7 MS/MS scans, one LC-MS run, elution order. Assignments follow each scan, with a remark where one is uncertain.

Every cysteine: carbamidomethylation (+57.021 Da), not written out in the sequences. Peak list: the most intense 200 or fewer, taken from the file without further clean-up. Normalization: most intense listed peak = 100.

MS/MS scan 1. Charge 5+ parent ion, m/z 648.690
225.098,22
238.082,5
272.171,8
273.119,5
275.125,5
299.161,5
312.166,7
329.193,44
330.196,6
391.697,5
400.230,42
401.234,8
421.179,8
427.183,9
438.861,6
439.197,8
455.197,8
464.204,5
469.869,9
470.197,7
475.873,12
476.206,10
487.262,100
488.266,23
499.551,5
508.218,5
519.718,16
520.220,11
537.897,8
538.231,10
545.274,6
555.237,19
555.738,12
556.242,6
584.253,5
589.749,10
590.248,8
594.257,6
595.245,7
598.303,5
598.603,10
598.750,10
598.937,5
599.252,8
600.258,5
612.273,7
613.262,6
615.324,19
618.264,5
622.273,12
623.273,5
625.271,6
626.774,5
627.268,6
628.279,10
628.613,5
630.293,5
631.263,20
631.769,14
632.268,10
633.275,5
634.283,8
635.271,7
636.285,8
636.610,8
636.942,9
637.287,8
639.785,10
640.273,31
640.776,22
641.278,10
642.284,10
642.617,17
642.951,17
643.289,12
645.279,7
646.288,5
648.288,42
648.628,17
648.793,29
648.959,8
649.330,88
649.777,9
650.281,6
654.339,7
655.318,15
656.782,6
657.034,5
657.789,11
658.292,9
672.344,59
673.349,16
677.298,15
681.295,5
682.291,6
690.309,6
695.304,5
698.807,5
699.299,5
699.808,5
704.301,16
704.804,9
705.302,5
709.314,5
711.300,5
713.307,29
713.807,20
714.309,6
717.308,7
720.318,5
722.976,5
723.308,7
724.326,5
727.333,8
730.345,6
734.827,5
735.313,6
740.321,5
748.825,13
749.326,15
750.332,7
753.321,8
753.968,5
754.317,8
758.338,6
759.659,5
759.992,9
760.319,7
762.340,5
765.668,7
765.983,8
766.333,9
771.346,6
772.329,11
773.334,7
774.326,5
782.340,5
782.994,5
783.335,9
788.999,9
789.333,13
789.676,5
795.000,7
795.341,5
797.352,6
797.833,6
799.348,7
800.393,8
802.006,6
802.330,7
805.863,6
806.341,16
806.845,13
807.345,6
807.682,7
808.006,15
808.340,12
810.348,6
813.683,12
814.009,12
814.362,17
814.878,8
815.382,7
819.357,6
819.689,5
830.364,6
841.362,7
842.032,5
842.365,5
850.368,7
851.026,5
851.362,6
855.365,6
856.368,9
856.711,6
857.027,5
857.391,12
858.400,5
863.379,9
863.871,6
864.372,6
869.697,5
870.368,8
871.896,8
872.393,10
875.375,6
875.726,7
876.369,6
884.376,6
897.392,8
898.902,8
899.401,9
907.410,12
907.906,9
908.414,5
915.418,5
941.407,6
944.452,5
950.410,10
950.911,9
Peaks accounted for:
b2 225.098
y2 272.171
internal SGQ 273.119
internal HH 275.125
y6-H2O^2 299.161
y3-NH3 312.166
y3 329.193
y3 13C 330.196
y8-H2O^2 391.697
y4 400.230
y4 13C 401.234
b7^2 455.197
b12^3 475.873
b12^3 13C 476.206
y5 487.262
y5 13C 488.266
b13^3 499.551
b8^2 519.718
b8^2 13C 520.220
b14^3 537.897
b14^3 13C 538.231
b9^2 555.237
b9^2 13C 555.738
b9^2 13C2 556.242
b10-H2O^2 589.749
b10-H2O^2 13C 590.248
y6-NH3 598.303
b10^2 598.750
b10^2 13C 599.252
y6 615.324
b5 635.271
b11-H2O^2 640.273
b11-H2O^2 13C 640.776
b11-H2O^2 13C2 641.278
y7-H2O 654.339
y7-NH3 655.318
y7 672.344
y7 13C 673.349
b12-H2O^2 704.301
b12-H2O^2 13C 704.804
b12-H2O^2 13C2 705.302
b12^2 713.307
b12^2 13C 713.807
b12^2 13C2 714.309
b13-NH3^2 740.321
b13^2 748.825
b13^2 13C 749.326
b20^3 765.668
b6 772.329
b6 13C 773.334
b14-NH3^2 797.833
y8 800.393
y16-NH3^2 805.863
b14^2 806.341
b14^2 13C 806.845
b14^2 13C2 807.345
b22^3 813.683
b23^3 856.368
y17-NH3^2 863.379
y17^2 871.896
y17^2 13C 872.393
b24^3 875.375
b16-H2O^2 884.376
y18-NH3^2 898.902
y18-NH3^2 13C 899.401
y18^2 907.410
y18^2 13C 907.906
y18^2 13C2 908.414
y10 944.452
Suggested sequence: HSWSHHHEASTQADSSRHSQ(deam)SGQGQSAGPR via the M+1 peak (0.75); HSWSHHHEASTQADSSRHSQSGQ(deam)GQSAGPR via the M+1 peak (0.10)

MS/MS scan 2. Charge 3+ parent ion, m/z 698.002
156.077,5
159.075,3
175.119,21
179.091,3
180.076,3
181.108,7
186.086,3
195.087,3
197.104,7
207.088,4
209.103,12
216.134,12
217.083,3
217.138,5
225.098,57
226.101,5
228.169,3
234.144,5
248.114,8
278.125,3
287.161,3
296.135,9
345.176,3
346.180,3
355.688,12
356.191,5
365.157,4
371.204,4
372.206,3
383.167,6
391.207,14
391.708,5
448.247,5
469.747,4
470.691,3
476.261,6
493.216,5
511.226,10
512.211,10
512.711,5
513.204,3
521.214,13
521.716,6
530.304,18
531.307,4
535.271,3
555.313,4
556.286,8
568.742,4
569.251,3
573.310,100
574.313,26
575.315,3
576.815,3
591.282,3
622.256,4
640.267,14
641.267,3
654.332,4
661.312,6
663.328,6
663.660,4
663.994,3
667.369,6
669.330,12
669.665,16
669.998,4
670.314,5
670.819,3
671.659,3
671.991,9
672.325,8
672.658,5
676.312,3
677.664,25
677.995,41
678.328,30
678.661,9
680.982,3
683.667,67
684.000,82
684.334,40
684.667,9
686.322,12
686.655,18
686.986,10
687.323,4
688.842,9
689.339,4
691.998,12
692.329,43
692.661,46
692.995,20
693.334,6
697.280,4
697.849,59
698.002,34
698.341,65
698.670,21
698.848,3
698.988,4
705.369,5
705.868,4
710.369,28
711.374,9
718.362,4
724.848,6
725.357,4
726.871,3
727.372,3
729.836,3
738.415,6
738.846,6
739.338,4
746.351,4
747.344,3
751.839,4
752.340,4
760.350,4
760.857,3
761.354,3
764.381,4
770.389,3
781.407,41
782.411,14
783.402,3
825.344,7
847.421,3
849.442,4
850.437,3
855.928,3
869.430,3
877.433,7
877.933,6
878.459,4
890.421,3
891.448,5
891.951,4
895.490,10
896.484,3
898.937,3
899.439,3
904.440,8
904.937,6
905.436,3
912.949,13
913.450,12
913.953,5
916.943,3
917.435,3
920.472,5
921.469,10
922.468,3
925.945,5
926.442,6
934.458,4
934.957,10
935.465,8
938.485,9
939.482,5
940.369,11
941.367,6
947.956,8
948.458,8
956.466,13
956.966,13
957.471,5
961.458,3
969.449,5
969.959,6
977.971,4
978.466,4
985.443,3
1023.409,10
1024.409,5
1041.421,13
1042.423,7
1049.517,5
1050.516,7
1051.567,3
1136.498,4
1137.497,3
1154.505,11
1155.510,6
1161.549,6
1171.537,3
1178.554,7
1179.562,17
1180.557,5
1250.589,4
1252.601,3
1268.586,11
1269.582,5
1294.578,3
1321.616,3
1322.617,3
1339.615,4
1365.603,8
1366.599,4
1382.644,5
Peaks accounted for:
y1 175.119
a2 197.104
b2-H2O 207.088
b2 225.098
b2 13C 226.101
b3-H2O 278.125
b3 296.135
b4-H2O 365.157
b4 383.167
b9^2 470.691
b5-H2O 493.216
b5 511.226
b10-H2O^2 512.211
b10-H2O^2 13C 512.711
b10^2 521.214
b10^2 13C 521.716
y10^2 576.815
b6-H2O 622.256
b6 640.267
b6 13C 641.267
parent-H2O^3 691.998
parent-NH3^3 692.329
parent-NH3^3 13C 692.661
parent-NH3^3 13C2 692.995
parent-NH3^3 13C3 693.334
parent^3 698.002
parent^3 13C 698.341
parent^3 13C2 698.670
y13-NH3^2 718.362
y13^2 726.871
y13^2 13C 727.372
b8 825.344
y16-NH3^2 890.421
y16^2 898.937
y16^2 13C 899.439
y8-NH3 921.469
y8-NH3 13C 922.468
y17-NH3^2 925.945
y17-NH3^2 13C 926.442
y17^2 934.458
b9 940.369
b9 13C 941.367
y18^2 977.971
y18^2 13C 978.466
b10-H2O 1023.409
b10-H2O 13C 1024.409
b10 1041.421
b10 13C 1042.423
b11-H2O 1136.498
b11-H2O 13C 1137.497
b11 1154.505
b11 13C 1155.510
Suggested sequence: HSASQEGQDTIRGHP(ox)GSRR (0.70)

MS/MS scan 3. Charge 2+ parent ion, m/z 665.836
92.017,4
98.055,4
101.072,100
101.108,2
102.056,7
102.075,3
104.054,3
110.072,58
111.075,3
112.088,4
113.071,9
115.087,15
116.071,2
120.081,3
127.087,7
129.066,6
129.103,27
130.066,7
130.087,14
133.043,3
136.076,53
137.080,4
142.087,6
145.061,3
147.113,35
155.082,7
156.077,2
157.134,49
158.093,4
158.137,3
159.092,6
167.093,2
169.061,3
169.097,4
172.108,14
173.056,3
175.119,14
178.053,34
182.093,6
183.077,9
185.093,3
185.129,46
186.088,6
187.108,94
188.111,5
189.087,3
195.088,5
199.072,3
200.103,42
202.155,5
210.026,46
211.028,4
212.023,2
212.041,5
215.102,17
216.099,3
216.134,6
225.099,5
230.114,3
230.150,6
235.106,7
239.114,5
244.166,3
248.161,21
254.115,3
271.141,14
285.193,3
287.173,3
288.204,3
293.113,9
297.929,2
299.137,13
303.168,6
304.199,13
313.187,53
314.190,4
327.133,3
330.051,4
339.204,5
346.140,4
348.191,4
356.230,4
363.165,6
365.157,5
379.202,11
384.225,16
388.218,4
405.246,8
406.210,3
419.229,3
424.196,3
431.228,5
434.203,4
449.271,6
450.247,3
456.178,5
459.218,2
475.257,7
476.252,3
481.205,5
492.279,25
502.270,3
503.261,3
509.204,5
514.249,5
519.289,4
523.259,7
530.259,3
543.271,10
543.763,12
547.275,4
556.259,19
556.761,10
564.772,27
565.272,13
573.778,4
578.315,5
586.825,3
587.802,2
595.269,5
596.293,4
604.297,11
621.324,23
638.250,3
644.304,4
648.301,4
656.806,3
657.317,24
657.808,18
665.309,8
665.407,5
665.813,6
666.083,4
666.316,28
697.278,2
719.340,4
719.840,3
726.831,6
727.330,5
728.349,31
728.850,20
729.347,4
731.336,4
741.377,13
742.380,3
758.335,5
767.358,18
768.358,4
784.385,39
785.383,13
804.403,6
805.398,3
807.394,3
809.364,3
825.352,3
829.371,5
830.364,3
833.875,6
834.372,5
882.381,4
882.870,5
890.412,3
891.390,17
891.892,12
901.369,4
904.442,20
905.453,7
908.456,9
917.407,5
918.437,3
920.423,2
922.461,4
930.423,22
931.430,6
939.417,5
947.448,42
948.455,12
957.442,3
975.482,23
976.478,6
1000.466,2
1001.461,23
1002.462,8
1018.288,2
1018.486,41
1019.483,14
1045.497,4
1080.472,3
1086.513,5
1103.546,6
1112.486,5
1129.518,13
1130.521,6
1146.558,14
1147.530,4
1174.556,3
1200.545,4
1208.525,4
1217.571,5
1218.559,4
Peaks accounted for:
immonium Q 101.072
immonium K 101.108
immonium E 102.056
immonium Q 13C 102.075
y1-H2O 129.103
y1-NH3 130.087
immonium Y 136.076
immonium Y 13C 137.080
y1 147.113
a2 157.134
a2 13C 158.137
b2 185.129
internal AQA 271.141
a3 285.193
y2-NH3 287.173
y2 304.199
b3 313.187
b3 13C 314.190
a4 356.230
internal QAY 363.165
b4 384.225
y3-NH3 388.218
y3 405.246
internal AQAY 434.203
internal YYE 456.178
y4-NH3 475.257
y4 492.279
b5-NH3 530.259
y9-H2O^2 564.772
y9-H2O^2 13C 565.272
y9^2 573.778
y5-NH3 604.297
y5 621.324
parent-NH3^2 657.317
y6-NH3 767.358
y6-NH3 13C 768.358
y6 784.385
y6 13C 785.383
y7-NH3 930.423
y7-NH3 13C 931.430
y7 947.448
y7 13C 948.455
y8-NH3 1001.461
y8-NH3 13C 1002.462
y8 1018.486
y8 13C 1019.483
y9-NH3 1129.518
y9-NH3 13C 1130.521
y10-NH3 1200.545
Suggested sequence: LAQAYYESTR(cit)K (0.90)

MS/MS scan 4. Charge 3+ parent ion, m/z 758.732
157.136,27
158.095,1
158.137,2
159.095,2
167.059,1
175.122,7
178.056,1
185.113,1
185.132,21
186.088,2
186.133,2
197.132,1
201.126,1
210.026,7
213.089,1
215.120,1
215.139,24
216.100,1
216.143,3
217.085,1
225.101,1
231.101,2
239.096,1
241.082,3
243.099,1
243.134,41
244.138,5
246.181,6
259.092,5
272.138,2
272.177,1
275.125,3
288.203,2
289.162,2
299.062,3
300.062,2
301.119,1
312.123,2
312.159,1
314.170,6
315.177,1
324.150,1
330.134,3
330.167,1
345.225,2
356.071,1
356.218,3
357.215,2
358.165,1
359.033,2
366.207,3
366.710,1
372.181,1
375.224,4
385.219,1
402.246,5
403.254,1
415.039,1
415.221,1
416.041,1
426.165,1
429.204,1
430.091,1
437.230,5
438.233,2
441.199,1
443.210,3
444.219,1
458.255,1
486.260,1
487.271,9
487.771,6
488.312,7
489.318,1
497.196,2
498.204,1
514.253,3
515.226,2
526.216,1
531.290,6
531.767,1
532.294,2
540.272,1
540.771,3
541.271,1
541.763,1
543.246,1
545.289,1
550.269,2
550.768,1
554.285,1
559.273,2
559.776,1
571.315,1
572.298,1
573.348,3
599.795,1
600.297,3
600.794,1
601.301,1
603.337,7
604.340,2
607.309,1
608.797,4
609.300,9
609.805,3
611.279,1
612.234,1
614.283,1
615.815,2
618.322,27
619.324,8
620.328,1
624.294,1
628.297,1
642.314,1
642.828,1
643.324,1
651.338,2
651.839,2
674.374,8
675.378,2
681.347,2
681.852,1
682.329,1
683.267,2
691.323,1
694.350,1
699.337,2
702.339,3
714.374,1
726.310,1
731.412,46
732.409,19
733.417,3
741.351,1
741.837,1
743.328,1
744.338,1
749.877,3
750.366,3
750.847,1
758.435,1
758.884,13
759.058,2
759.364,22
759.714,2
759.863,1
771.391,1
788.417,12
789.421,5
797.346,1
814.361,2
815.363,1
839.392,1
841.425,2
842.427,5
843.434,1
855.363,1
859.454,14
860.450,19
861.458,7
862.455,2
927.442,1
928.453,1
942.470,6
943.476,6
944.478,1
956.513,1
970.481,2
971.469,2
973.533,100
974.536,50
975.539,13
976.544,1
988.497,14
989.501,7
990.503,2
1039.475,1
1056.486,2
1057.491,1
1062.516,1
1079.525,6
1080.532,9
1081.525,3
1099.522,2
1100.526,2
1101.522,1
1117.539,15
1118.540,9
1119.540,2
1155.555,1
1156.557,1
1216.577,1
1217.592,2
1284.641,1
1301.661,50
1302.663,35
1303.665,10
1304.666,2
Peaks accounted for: -
Suggested sequence: not identified

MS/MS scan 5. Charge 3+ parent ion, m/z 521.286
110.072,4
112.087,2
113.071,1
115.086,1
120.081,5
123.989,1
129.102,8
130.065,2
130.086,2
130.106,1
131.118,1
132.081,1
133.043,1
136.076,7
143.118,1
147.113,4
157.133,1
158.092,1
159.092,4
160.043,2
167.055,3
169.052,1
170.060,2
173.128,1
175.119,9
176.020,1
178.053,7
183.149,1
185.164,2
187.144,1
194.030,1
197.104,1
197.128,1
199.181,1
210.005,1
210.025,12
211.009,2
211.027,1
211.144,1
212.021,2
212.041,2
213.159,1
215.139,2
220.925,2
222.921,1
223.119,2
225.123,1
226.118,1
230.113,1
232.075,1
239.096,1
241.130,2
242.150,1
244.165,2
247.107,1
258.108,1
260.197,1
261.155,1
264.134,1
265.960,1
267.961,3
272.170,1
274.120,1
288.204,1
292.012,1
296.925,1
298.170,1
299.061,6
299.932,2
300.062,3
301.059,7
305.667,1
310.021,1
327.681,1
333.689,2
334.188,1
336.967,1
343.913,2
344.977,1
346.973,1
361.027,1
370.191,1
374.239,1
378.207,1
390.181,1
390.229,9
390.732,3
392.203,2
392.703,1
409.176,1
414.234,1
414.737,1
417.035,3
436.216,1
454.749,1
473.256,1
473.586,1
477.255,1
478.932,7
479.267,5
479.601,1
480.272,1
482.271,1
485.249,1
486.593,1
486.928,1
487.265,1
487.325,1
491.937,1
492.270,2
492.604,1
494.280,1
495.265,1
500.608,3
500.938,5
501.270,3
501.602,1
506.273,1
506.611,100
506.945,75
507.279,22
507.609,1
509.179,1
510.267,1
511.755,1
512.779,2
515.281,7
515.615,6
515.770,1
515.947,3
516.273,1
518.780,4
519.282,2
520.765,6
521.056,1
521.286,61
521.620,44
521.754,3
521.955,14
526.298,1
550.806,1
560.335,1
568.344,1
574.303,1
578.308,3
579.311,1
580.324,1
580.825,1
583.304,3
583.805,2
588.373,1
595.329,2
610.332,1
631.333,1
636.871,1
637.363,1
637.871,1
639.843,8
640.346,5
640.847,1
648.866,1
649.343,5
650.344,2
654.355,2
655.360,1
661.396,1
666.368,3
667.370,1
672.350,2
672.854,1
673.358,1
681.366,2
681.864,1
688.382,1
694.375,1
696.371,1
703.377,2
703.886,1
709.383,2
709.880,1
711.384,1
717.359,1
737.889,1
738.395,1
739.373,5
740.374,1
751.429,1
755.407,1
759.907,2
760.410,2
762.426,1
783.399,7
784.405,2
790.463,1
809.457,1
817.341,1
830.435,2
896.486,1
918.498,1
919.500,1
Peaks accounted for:
immonium R-NH3 112.087
immonium Y 136.076
y1-NH3 158.092
y1 175.119
y4^2 298.170
b5^2 327.681
y5^2 333.689
y5^2 13C 334.188
y6^2 390.229
y6^2 13C 390.732
b6^2 392.203
b6^2 13C 392.703
y7^2 454.749
y3-NH3 477.255
y11^3 478.932
y11^3 13C 479.267
y11^3 13C2 479.601
y3 494.280
y8-NH3^2 510.267
parent-H2O^3 515.281
parent-H2O^3 13C 515.615
parent-H2O^3 13C2 515.947
y8^2 518.780
y8^2 13C 519.282
parent^3 521.286
parent^3 13C 521.620
parent^3 13C2 521.955
b4 526.298
y4-NH3 578.308
y4-NH3 13C 579.311
y9^2 583.304
y9^2 13C 583.805
y4 595.329
y10-NH3^2 631.333
y10^2 639.843
y10^2 13C 640.346
y10^2 13C2 640.847
y5-NH3 649.343
y5-NH3 13C 650.344
b5 654.355
b5 13C 655.360
y5 666.368
y5 13C 667.370
b11^2 694.375
y11-NH3^2 709.383
y11-NH3^2 13C 709.880
a6 755.407
y6-NH3 762.426
b6 783.399
b6 13C 784.405
b7 896.486
Suggested sequence: (+26)-TRLEQEIATYRR (0.75)

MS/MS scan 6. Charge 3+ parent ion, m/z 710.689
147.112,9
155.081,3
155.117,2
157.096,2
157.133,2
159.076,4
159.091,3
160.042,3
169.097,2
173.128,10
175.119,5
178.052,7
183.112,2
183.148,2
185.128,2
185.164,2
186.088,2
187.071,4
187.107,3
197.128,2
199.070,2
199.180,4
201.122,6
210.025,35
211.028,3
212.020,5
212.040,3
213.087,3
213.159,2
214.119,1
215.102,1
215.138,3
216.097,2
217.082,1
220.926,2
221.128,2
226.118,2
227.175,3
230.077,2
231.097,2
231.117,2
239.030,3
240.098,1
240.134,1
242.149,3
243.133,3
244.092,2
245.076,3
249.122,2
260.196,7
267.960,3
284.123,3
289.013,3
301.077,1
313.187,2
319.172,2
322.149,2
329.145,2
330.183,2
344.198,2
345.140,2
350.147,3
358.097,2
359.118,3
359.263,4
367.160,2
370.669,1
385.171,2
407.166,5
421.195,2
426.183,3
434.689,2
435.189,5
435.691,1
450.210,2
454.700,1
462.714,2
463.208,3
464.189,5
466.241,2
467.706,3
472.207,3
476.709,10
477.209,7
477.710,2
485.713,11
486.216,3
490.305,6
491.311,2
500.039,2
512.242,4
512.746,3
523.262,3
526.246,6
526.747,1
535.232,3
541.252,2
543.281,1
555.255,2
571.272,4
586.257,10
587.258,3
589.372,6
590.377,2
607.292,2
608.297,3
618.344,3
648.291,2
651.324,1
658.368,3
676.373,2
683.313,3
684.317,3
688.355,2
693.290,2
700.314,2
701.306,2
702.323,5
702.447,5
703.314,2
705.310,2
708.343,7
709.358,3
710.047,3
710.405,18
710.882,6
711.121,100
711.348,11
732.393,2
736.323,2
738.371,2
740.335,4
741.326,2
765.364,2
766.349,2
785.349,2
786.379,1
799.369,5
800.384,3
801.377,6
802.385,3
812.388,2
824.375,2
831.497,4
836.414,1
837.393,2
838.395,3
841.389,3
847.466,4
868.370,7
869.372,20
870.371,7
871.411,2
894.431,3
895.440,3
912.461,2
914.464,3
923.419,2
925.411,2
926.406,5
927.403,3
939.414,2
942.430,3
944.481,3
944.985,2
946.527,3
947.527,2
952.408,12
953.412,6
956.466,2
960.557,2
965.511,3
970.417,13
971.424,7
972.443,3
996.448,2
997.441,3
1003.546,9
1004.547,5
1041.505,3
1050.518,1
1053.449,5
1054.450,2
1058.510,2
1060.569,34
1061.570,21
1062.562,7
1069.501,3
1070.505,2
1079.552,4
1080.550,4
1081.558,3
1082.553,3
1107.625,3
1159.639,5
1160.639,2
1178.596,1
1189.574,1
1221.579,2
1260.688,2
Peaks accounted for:
y1 147.112
internal PG 155.081
internal VG 157.096
a2 159.076
internal TV-CO 173.128
internal TV-H2O 183.112
internal IV-CO 185.164
b2 187.071
internal TV 201.122
internal DP 213.087
internal IV 213.159
internal VGG 214.119
internal EI-CO 215.138
internal DE-CO 217.082
internal GGD 230.077
internal ET 231.097
internal VM 231.117
internal EI 243.133
internal DE 245.076
y2 260.196
internal PGE 284.123
internal VGGD 329.145
internal VMV 330.183
internal IVM 344.198
internal GGDE 359.118
y3 359.263
b7^2 370.669
internal PGET 385.171
b8-H2O^2 426.183
b8^2 435.189
b8^2 13C 435.691
b9-H2O^2 476.709
b9-H2O^2 13C 477.209
b9-H2O^2 13C2 477.710
b9^2 485.713
b9^2 13C 486.216
y4 490.305
y4 13C 491.311
b10-H2O^2 526.246
b10-H2O^2 13C 526.747
b5 586.257
b5 13C 587.258
y5 589.372
y5 13C 590.377
b6 683.313
b6 13C 684.317
b7 740.335
y7 831.497
b8 869.372
b8 13C 870.371
a9 942.430
y8 946.527
y8 13C 947.527
b9-H2O 952.408
b9-H2O 13C 953.412
b9 970.417
b9 13C 971.424
y9 1003.546
y9 13C 1004.547
y10 1060.569
y10 13C 1061.570
b10 1069.501
b10 13C 1070.505
y11 1159.639
y11 13C 1160.639
y12 1260.688
Suggested sequence: GEQRDPGETVGGDEIVMVIK via the M+1 peak (0.99)

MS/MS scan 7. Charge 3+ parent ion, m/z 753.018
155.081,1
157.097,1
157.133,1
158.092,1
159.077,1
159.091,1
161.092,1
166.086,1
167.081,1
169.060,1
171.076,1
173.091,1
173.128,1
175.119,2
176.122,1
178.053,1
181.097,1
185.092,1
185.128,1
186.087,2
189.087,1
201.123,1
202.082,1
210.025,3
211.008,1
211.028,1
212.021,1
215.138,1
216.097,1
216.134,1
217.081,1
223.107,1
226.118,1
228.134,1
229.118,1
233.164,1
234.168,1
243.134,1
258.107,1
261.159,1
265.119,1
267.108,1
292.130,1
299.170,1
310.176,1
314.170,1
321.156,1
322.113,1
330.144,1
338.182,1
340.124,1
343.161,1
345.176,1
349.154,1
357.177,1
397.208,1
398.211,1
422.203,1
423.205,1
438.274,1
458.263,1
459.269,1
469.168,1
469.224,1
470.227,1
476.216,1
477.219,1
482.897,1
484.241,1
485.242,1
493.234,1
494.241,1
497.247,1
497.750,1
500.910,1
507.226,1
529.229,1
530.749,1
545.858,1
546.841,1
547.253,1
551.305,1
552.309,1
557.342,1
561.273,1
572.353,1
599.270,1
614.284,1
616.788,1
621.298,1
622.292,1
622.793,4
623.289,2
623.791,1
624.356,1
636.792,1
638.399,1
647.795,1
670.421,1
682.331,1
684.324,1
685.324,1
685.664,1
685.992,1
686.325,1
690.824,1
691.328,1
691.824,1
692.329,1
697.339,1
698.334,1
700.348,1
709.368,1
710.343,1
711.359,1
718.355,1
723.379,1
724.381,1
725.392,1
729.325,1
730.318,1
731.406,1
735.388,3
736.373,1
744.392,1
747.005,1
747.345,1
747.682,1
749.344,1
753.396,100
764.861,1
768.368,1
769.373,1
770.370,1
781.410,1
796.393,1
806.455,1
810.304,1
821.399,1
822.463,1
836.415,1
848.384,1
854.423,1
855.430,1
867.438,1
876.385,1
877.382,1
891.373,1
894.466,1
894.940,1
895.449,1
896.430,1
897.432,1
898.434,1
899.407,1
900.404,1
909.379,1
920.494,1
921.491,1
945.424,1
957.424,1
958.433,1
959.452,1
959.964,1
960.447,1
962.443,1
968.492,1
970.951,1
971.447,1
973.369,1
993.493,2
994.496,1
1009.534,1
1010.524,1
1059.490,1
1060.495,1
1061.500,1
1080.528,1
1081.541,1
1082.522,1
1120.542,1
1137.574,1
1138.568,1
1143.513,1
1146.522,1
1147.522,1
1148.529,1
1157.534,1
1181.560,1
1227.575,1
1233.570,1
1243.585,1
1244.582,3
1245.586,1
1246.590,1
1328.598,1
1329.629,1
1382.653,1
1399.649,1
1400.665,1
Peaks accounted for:
y1-NH3 158.092
y1 175.119
y1 13C 176.122
b3-H2O 322.113
b3 340.124
y4 459.269
b4 469.168
b8^2 507.226
y5 572.353
y10^2 622.292
y10^2 13C 622.793
y10^2 13C2 623.289
y10^2 13C3 623.791
y16^3 685.324
y16^3 13C 685.664
y16^3 13C2 685.992
y16^3 13C3 686.325
y11^2 690.824
y11^2 13C 691.328
y11^2 13C2 691.824
y11^2 13C3 692.329
b6 729.325
parent-NH3^3 747.005
parent-NH3^3 13C 747.345
parent-NH3^3 13C2 747.682
y7 806.455
b7 876.385
b7 13C 877.382
y8 920.494
y8 13C 921.491
y9 1080.528
y10 1243.585
y10 13C 1244.582
y10 13C2 1245.586
y10 13C3 1246.590
Suggested sequence: SDHEFLFHYCNAYLNAVR via the M+1 peak (0.90)

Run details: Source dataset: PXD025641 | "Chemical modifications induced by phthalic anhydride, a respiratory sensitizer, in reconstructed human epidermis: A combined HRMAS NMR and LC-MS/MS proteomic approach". The sample was sourced from Homo sapiens. Sample details: material: reconstructed human epidermis. Digestion: trypsin. Measured on Q Exactive HF.